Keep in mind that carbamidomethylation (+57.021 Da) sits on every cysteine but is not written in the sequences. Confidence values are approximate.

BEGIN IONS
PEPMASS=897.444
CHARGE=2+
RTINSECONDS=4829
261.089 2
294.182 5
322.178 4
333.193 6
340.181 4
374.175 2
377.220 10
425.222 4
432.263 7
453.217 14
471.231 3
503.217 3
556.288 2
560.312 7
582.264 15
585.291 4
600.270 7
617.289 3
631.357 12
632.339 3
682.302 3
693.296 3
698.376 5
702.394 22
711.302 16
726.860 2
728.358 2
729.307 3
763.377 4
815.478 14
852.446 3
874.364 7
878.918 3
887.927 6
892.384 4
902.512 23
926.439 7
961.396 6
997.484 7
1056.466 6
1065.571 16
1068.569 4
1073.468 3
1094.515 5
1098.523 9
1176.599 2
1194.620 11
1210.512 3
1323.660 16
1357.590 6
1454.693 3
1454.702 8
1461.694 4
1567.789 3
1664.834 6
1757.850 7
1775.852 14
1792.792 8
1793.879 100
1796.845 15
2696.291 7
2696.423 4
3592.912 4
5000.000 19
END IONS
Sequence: EPLMEEYSIAAQVWK [confident, 99%]
Modifications: none | Molecular formula: C82H124N18O25S | Calculated monoisotopic mass: 1792.8706 Da | Measured neutral mass: 1792.873 Da
Explained peaks:
ion	m/z
internal ME	261.089
b3-H2O	322.178
y2	333.193
internal LME	374.175
y3	432.263
b4-H2O	453.217
b4	471.231
internal LMEE	503.217
y4	560.312
b5-H2O	582.264
b5	600.270
y5	631.357
y6	702.394
b6-H2O	711.302
b6	729.307
y7	815.478
b7-H2O	874.364
b7	892.384
y8	902.512
b8-H2O	961.396
y9	1065.571
y10-H2O	1176.599
y10	1194.620
y11	1323.660
y12	1454.702
b13	1461.694
y13	1567.789
y14	1664.834
precursor	1793.879

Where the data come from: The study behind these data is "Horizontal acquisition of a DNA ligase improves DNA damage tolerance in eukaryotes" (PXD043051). The sample comes from Adineta vaga. Sample conditions: material: whole animal soluble protein extract. Proteins were subjected to digestion with trypsin. These spectra were measured on timsTOF Pro.